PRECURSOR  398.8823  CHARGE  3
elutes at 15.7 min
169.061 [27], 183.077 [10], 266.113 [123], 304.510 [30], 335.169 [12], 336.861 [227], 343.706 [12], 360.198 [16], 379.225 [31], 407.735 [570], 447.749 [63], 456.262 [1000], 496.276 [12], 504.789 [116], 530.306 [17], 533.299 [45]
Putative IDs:
#1 EGPPGARGLQGR (confidence 0.99)
Modifications: none; Elemental formula: C49H83N19O16; Intensity explained: 99%; Bond coverage: 8 of 11; Observed mass: 1193.625 Da; Residues the ladder does not order: G8-L9, Q10-R12
Fragment annotation:
| m/z | ion |
|---|---|
| 169.061 | b2-H2O |
| 266.113 | b3-H2O |
| 304.510 | y9+++ |
| 336.861 | y10+++ |
| 343.706 | y6++ |
| 360.198 | y3 |
| 379.225 | y7++ |
| 407.735 | y8++ |
| 447.749 | y9-NH3++ |
| 456.262 | y9++ |
| 496.276 | y10-NH3++ |
| 504.789 | y10++ |
| 530.306 | y5 |
| 533.299 | y11++ |

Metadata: Conditions of this sample: run type: standard. These are HCD spectra. The peptides are synthetic standards.